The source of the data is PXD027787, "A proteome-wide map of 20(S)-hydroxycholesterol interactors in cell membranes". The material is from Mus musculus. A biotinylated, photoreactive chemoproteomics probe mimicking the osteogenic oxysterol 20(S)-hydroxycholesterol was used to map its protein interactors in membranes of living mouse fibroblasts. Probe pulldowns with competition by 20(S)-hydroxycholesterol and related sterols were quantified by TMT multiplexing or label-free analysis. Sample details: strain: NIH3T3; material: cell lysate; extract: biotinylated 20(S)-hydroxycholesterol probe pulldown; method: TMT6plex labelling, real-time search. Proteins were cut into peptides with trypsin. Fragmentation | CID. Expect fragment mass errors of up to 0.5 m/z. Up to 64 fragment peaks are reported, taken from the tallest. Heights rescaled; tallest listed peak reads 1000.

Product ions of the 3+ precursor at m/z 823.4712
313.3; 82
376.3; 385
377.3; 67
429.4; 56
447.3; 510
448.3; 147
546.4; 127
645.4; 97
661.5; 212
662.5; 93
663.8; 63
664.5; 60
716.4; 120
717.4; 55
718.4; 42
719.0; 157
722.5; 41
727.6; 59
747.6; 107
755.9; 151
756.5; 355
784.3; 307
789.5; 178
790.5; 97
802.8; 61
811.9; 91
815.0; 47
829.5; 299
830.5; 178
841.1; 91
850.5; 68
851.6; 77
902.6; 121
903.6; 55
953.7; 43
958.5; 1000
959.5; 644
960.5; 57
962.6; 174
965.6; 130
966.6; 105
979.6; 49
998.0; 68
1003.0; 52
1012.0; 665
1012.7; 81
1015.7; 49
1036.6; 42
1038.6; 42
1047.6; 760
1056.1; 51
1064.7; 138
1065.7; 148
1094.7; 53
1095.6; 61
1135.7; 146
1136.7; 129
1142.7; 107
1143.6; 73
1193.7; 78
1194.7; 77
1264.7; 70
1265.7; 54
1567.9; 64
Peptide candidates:
  [+229.1629]-NTAEALEPSPTLILQDVAK[+229.1629]	0.99
PTMs: a TMT 6/10/11-plex tag on the N-terminus and a TMT 6/10/11-plex tag on K19; Chemical formula: C104[13C]8H188N24[15N]2O35; Precursor mass error: -0.9 ppm; Bonds covered: 12 of 18; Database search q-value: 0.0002; Organism: Mus musculus; Stretches of unproven order: N1-E4, P8-S9, P10-L12
Peak identities: 376.3 = y1; 377.3 = y1 iso1; 429.4 = y2-H2O; 447.3 = y2; 448.3 = y2 iso1; 546.4 = y3; 645.4 = b4; 661.5 = y4; 662.5 = y4 iso1; 663.8 = y10²⁺; 716.4 = b5; 717.4 = b5 iso1; 727.6 = b12²⁺; 755.9 = y12²⁺; 784.3 = b13²⁺; 789.5 = y5; 790.5 = y5 iso1; 829.5 = b6; 830.5 = b6 iso1; 902.6 = y6; 958.5 = b7; 959.5 = b7 iso1; 1012.0 = b17²⁺; 1015.7 = y7; 1142.7 = b9; 1143.6 = b9 iso1